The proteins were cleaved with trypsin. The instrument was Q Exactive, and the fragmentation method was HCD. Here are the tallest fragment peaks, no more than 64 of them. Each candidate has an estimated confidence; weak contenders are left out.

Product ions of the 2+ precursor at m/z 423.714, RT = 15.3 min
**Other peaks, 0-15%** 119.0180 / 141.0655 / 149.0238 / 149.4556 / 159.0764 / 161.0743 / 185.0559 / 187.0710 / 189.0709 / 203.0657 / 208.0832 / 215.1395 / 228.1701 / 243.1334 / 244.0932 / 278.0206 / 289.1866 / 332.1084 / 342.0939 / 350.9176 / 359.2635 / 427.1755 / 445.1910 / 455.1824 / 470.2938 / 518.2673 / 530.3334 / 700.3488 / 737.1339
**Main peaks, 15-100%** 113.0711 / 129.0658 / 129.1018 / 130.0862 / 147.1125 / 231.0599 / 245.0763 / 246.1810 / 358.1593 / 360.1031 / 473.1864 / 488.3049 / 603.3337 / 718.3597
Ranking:
#1 GADDELVK | very high, 99%
PTMs: none
Chemical formula: C35H59N9O15
Theoretical neutral mass: 845.4131 Da
Share of listed intensity explained: 86%
Backbone bonds with an ion: 6 of 7
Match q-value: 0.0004
Observed mass: 845.413 Da
Residues the ladder does not order: G1-A2
Assignments: 147.1125 (y1 +K), 246.1810 (y2 +V), 359.2635 (y3 +L), 488.3049 (y4 +E), 603.3337 (y5 +D), 718.3597 (y6 +D), 129.0658 (b2 +GA), 244.0932 (b3 +D), 129.1018 (y1-H2O), 130.0862 (y1-NH3), 228.1701 (y2-H2O), 470.2938 (y4-H2O), 700.3488 (y6-H2O), 159.0764 (int. AD-CO), 187.0710 (int. AD), 203.0657 (int. DD-CO), 215.1395 (int. EL-CO), 231.0599 (int. DD), 243.1334 (int. EL), 245.0763 (int. DE), 342.0939 (int. DDE-H2O), 358.1593 (int. DEL), 360.1031 (int. DDE), 473.1864 (int. DDEL)